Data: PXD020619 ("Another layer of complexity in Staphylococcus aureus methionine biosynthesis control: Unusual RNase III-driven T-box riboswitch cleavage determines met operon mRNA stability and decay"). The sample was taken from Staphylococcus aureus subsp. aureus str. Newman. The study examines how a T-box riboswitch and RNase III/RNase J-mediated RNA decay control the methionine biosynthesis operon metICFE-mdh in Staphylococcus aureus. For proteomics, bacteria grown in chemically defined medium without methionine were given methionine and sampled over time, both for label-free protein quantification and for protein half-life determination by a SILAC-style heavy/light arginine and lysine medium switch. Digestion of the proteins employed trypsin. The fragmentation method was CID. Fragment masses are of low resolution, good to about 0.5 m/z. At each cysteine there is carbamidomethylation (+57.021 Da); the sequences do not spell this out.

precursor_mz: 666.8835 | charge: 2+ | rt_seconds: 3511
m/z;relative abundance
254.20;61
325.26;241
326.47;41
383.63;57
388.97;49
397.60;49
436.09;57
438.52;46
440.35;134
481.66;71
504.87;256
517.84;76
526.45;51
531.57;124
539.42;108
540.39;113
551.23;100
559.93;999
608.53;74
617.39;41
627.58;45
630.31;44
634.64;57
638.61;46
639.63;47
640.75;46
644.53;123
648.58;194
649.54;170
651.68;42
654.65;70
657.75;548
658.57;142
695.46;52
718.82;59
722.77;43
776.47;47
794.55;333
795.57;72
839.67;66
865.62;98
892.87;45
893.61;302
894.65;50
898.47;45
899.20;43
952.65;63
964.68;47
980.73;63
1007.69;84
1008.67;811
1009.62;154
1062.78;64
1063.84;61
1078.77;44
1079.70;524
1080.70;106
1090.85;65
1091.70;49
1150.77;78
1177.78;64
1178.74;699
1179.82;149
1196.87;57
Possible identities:
1. VDR[+10.0083]LNSVVDAVK[+8.0142]	0.99
Modifications: a heavy SILAC label on R3 and a heavy SILAC label on K12; Chemical formula: C44[13C]12H99N11[15N]6O19; Precursor mass error: -0.3 ppm; Matched intensity: 72%; Bonds covered: 11 of 11; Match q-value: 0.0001; Protein match: UPF0478 protein SAV1739 (SAV1739, Q99TC5); Measured neutral mass: 1331.752 Da; Residues whose order the peaks leave open: none
Assigned peaks:
- y10^2, 559.93
- b9, 1008.67
- b11, 1178.74
- p-H2O^2, 657.75
- b10, 1079.70
- b7, 794.55
- b8, 893.61
- b9^2, 504.87
- y3, 325.26
- b9 M+1, 1009.62
- b11 M+1, 1179.82
- y4, 440.35
- b10-H2O^2, 531.57
- b10^2, 540.39
- y5, 539.42
- b10 M+1, 1080.70
- a8, 865.62
- a11, 1150.77
- b5, 608.53
- b7 M+1, 795.57
- y8, 839.67
- y9, 952.65
- y2, 254.20
- b6, 695.46
- b8 M+1, 894.65
- b7-H2O, 776.47
- y6, 638.61
- y11^2, 617.39